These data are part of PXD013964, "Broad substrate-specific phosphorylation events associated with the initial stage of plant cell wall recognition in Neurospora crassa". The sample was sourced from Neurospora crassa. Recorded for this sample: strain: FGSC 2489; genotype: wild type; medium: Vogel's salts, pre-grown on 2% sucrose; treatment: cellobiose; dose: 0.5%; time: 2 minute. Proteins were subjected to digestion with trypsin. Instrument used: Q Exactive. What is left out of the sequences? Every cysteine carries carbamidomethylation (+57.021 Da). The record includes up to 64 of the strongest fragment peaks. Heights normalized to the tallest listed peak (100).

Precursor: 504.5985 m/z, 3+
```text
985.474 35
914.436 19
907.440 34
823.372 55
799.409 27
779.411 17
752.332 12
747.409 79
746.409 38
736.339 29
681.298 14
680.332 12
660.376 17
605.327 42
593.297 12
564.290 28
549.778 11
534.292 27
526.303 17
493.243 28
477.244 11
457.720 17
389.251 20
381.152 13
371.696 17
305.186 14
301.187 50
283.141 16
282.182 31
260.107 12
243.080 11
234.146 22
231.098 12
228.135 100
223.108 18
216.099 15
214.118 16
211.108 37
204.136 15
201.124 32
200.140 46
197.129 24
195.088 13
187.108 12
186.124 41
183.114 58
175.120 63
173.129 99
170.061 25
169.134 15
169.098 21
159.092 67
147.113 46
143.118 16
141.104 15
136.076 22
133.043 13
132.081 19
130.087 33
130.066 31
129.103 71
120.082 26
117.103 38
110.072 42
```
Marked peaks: 110.072: immonium H, 129.103: y1-18, 130.087: y1-17, 147.113: y1, 200.140: a2, 211.108: b2-17, 228.135: b2, 234.146: y2, 305.186: y3, 371.696: y7(2+), 381.152: int. ADGH, 457.720: y9(2+), 493.243: y10(2+), 534.292: y5, 549.778: y11(2+), 593.297: y12(2+), 605.327: y6, 799.409: y8, 914.436: y9, 985.474: y10
Best match: LNVSIADGHATQASK, 0.99
Modifications: none
Elemental formula: C63H106N20O23
Mass error: -0.2 ppm
Matched intensity: 35%
Cleavages seen: 12 of 14
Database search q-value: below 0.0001
From protein: Imidazoleglycerol-phosphate dehydratase (65E11.030, Q9HEG3)
Protein positions: 41-55
Organism: Neurospora crassa
Order taken from the database: L1-N2, T11-Q12